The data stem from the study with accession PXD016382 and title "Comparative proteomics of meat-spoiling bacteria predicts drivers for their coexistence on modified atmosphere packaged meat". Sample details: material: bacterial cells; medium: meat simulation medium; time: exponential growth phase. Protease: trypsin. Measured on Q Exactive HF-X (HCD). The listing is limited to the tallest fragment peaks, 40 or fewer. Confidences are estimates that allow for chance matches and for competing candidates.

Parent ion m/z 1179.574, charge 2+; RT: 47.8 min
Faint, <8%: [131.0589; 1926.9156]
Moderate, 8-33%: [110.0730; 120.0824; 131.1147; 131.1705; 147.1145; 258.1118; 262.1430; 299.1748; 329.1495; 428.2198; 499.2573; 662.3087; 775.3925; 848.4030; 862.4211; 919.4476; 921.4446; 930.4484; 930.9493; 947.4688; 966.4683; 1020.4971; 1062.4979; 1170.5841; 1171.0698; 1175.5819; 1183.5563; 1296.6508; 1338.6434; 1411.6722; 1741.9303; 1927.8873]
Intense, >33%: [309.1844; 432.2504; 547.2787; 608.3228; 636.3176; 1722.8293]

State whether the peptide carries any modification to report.
Modifications to report: none.

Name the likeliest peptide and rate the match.
AVQEAHPDVDIYTGSLDDGLDK 99%

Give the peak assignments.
[(110.07, "imm H"), (147.11, "y1"), (258.11, "internal QE"), (262.14, "y2"), (299.17, "b3"), (329.15, "internal QEA"), (428.22, "b4"), (432.25, "y4"), (499.26, "b5"), (547.28, "y5"), (608.32, "a6"), (636.32, "b6"), (662.31, "y6"), (775.39, "y7"), (848.40, "b8"), (862.42, "y8"), (919.45, "y9"), (921.44, "y17-H2O++"), (930.45, "y17++"), (930.95, "y17++ M+1"), (947.47, "b9"), (1020.50, "y10"), (1062.50, "b10"), (1171.07, "prec-NH3++"), (1175.58, "b11"), (1183.56, "y11"), (1296.65, "y12"), (1338.64, "b12"), (1411.67, "y13"), (1722.83, "y16")]